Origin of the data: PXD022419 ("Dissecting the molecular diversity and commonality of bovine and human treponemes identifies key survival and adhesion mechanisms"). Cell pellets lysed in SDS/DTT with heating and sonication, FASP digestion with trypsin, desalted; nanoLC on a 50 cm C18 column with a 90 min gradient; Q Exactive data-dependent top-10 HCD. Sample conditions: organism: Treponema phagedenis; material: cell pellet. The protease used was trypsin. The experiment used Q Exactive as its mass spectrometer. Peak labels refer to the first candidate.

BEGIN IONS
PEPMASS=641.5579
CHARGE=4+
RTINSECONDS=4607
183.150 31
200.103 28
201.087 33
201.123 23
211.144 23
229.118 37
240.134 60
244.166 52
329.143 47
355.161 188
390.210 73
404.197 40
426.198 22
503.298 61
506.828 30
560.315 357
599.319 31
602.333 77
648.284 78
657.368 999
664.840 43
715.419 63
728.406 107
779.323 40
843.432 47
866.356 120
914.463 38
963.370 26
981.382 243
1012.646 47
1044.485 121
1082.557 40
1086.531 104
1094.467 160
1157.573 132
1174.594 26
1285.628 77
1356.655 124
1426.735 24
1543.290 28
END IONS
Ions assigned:
* 648.284 = y5
* 779.323 = y6
* 866.356 = y7
* 981.382 = y8
* 1094.467 = y9
* 1086.531 = b9
* 1157.573 = b10
* 1285.628 = b11
* 1356.655 = b12
* 963.370 = y8-H2O
* 355.161 = b3-H2O
Likeliest peptide: DKEKEIDDLAQAIIDSMNEEEK
Probability correct: 90%
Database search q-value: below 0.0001
Protein: FprA family A-type flavoprotein (FUT82_13570, A0A0B7GWN0)